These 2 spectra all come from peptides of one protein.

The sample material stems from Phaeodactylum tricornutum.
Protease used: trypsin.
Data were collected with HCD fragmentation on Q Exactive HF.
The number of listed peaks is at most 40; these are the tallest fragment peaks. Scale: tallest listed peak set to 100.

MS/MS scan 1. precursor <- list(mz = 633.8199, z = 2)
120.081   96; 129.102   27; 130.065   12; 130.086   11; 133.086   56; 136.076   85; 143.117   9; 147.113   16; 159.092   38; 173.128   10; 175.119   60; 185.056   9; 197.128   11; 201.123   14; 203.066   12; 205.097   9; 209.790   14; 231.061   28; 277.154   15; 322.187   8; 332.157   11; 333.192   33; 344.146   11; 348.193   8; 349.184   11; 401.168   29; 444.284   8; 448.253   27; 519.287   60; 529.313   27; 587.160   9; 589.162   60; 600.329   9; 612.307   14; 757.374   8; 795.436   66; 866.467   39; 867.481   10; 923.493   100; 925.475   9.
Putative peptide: DDLGAYLAVSSR [0.99]
Ion assignments:
- y9, 923.493
- imm(Y), 136.076
- y7, 795.436
- y1, 175.119
- y5, 519.287
- y8, 866.467
- b4, 401.168
- b2, 231.061
- y4, 448.253
- int. YL, 277.154
- a2, 203.066
- b3, 344.146
- y3-17, 332.157
- y3, 349.184
- int. AYL, 348.193

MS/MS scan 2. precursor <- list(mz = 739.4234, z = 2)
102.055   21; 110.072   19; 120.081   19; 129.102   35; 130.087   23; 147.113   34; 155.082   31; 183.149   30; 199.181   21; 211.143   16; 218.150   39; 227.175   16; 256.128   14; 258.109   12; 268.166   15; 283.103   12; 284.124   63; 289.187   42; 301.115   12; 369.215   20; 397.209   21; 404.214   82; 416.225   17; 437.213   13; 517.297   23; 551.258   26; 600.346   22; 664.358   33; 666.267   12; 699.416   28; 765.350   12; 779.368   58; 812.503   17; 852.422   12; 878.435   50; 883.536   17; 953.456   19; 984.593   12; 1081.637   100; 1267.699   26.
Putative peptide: LPGEPTAIVALGPSR [0.99]
Ion assignments:
- y11, 1081.637
- int. PGE, 284.124
- a2, 183.149
- y7, 699.416
- y13, 1267.699
- y6, 600.346
- imm(E), 102.055
- b4, 397.209
- a4, 369.215
- y8, 812.503
- y4, 416.225
- y9, 883.536
- b2, 211.143
- b3, 268.166
- y10, 984.593

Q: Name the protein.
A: Photosynthesis system II assembly factor Ycf48/Hcf136-like domain-containing protein (PTTT1_LOCUS40653, A0A8J9SFF9).

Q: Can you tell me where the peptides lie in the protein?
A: LPGEPTAIVALGPSR (181-195), DDLGAYLAVSSR (251-262).

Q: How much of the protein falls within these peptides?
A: They cover 7% of the protein, 27 of its 408 residues.